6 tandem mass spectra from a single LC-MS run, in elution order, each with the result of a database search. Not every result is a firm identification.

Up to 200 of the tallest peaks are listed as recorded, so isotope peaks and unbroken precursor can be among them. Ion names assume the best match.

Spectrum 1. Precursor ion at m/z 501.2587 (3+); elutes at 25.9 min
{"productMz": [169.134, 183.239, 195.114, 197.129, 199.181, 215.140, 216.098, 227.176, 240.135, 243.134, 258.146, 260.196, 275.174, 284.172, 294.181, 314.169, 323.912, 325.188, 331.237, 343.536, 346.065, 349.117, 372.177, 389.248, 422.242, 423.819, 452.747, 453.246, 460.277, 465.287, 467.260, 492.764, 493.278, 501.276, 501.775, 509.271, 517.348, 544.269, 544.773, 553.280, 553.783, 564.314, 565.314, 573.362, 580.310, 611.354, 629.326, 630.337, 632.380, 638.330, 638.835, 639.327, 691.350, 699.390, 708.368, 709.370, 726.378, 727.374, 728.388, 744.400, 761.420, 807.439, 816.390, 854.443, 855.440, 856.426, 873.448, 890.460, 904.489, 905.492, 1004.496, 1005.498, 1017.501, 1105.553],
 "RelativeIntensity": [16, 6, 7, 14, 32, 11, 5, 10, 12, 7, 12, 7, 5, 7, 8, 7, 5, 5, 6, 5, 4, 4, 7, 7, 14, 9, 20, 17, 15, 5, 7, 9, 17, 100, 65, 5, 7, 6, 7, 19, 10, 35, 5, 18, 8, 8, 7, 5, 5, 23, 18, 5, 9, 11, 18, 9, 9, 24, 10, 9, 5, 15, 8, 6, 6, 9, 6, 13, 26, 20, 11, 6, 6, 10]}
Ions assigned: a_2 = 215.140; b_2 = 243.134; y_2 = 284.172; b_3 = 372.177; y_5 = 611.354; y_6-H2O = 708.368; y_6-H2O M+1 = 709.370; y_6 = 726.378; y_7 = 854.443; y_7 M+1 = 855.440; y_8 = 1017.501
Putative peptide: IEELYQDVVEHK (probable, 90%)
Monoisotopic mass: 1500.7460 Da
Precursor mass error: +5.5 ppm
Cleavages seen: 7 of 11
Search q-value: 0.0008

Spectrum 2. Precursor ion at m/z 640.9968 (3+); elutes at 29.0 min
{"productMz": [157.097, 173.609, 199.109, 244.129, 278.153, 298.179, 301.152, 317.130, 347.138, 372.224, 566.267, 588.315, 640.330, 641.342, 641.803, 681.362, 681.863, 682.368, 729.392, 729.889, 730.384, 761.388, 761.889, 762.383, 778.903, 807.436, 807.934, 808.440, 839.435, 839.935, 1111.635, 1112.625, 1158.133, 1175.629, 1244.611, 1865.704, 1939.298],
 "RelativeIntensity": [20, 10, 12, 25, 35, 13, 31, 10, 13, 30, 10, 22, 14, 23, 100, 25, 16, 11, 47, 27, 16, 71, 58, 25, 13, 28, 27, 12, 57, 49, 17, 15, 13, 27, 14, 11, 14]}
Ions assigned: internal-GV = 157.097; b_3 = 244.129; y_2 = 278.153; b_4 = 301.152; internal-GVC[+57.0215] = 317.130; internal-VC[+57.0215]S = 347.138; y_10++ = 588.315; y_12++ = 681.362; y_12++ M+1 = 681.863; y_12++ M+2 = 682.368; y_13++ = 761.388; y_13++ M+1 = 761.889; y_15++ = 839.435; y_15++ M+1 = 839.935; y_10-CH4SO = 1111.635; y_10 = 1175.629
Putative peptide: SGVGVC[+57.0215]SVGVM[+15.9949]RPDLIMK (probable, 85%)
Monoisotopic mass: 1919.9631 Da
Precursor mass error: +2.8 ppm
Cleavages seen: 6 of 17
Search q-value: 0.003

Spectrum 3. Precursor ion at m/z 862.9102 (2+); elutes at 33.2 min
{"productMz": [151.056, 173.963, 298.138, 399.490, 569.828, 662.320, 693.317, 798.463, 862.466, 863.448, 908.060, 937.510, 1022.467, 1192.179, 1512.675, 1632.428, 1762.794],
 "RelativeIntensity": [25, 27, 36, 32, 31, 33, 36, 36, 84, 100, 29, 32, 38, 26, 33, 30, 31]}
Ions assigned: y_5 = 693.317; y_8 = 1022.467; y_12 = 1512.675
Putative peptide: VINDNFDTLPFC[+57.0215]NR (uncertain, 60%)

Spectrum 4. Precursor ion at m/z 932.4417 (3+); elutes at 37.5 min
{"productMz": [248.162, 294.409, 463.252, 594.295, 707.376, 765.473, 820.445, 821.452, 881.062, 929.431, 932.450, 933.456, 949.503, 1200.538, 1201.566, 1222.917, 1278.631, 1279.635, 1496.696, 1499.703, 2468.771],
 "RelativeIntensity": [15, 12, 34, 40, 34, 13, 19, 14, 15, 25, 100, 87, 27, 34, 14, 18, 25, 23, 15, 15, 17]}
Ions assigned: y_2 = 248.162; y_4 = 463.252; y_5 = 594.295; y_6 = 707.376; y_7 = 820.445; y_7 M+1 = 821.452; b_8 = 929.431; y_8 = 949.503; b_11 = 1200.538; y_11 = 1278.631; y_11 M+1 = 1279.635; y_13 = 1496.696
Putative peptide: VKDLDDENVGDVSMDDVELIMSQTK (probable, 90%)
Monoisotopic mass: 2794.2889 Da
Precursor mass error: +5.2 ppm
Cleavages seen: 10 of 24
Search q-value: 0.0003

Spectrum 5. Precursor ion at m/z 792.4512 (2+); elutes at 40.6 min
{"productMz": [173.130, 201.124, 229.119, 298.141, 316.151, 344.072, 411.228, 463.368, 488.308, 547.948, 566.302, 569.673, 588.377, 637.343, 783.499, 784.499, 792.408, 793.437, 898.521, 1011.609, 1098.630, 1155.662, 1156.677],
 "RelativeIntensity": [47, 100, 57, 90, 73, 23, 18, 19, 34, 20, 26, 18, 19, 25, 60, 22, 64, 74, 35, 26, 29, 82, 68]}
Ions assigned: a_2 = 201.124; b_2 = 229.119; b_3-H2O = 298.141; b_3 = 316.151; b_4-H2O = 411.228; y_4 = 488.308; y_7 = 783.499; y_7 M+1 = 784.499; y_8 = 898.521; y_9 = 1011.609; y_11 = 1155.662
Putative peptide: DLSIGSIDPVVVELK (secure, 99%)
Monoisotopic mass: 1582.8818 Da
Precursor mass error: +3.8 ppm
Cleavages seen: 7 of 14
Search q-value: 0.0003

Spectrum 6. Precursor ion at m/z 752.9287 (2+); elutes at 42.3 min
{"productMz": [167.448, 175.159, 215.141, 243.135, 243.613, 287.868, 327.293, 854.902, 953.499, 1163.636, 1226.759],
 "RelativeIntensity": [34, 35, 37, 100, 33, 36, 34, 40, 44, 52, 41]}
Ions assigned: a_2 = 215.141; b_2 = 243.135; y_8 = 953.499; y_10 = 1163.636
Putative peptide: IEVPLGC[+57.0215]LYTVLK (probable, 90%)
Monoisotopic mass: 1503.8371 Da
Precursor mass error: +3.8 ppm
Cleavages seen: 3 of 12
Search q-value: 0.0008

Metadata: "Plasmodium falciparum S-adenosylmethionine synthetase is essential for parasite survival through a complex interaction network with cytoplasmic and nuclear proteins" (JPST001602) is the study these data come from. Sample conditions: organism: Plasmodium falciparum; strain: NF54; extract: streptavidin pull-down of biotinylated proteins; method: nanoLC-MS/MS Orbitrap Exploris 480 DDA positive mode. Proteolysis was carried out with trypsin. These are HCD spectra.